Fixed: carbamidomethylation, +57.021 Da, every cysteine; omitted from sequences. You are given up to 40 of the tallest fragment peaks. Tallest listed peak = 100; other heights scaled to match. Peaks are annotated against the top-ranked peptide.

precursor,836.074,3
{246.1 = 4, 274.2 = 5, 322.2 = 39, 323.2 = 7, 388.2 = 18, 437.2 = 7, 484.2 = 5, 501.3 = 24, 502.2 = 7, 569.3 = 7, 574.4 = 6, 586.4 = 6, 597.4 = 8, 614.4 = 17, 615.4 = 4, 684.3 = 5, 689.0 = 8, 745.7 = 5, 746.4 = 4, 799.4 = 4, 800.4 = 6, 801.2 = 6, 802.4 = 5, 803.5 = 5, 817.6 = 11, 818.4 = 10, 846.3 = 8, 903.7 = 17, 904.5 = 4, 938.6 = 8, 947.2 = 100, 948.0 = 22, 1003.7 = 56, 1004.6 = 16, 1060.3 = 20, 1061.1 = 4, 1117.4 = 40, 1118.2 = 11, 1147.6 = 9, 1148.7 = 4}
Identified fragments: 1147.6 = y10, 574.4 = y10++, 689.0 = y12++ +NN(+0.98), 745.7 = y13++ +I, 846.3 = y15++ +SN, 903.7 = y16++ +D, 947.2 = y17++ +S, 1003.7 = y18++ +I, 1060.3 = y19++ +L, 1117.4 = y20++ +N, 274.2 = b2 +CL, 388.2 = b3 +N, 501.3 = b4 +L, 614.4 = b5 +I, 484.2 = b4-NH3, 597.4 = b5-NH3, 684.3 = b6-NH3, 799.4 = b7-NH3, 246.1 = a2, 586.4 = a5, 502.2 = b4 13C, 615.4 = b5 13C, 1148.7 = y10 13C
Likeliest peptide: CLNLISDSNINN(+0.98)SSVAEKEEIR
Certainty: low, 50%
Other candidates: CLNLISDSNIN(+0.98)NSSVAEKEEIR, very low, 30%; CLNLISDSN(+0.98)INNSSVAEKEEIR, very low, 10%
The doubt is over which residue is modified.
From protein: SWI/SNF complex subunit SWI3 (SWI3, P32591); Position in protein: 743-764; Neutral mass: 2505.200 Da

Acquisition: Sample organism: Saccharomyces cerevisiae. The study asks whether the histone H3K4 methyltransferase complex SET1C/COMPASS interacts with and methylates the SWI/SNF remodeler subunit Snf2 in vivo. GFP-tagged Snf2 was affinity-purified with GFP nanobodies from wild-type and set1 deletion yeast strains (three biological replicates each, plus untagged controls), and co-purifying proteins and modifications were identified by LC-MS/MS. Sample details: material: Snf2-GFP affinity purification; extract: GFP nanobody pull-down, in-gel trypsin digest. Peptides were generated by digestion with trypsin. Acquisition instrument: Orbitrap Fusion. Low-resolution MS/MS; allow 0.5 m/z on fragment masses.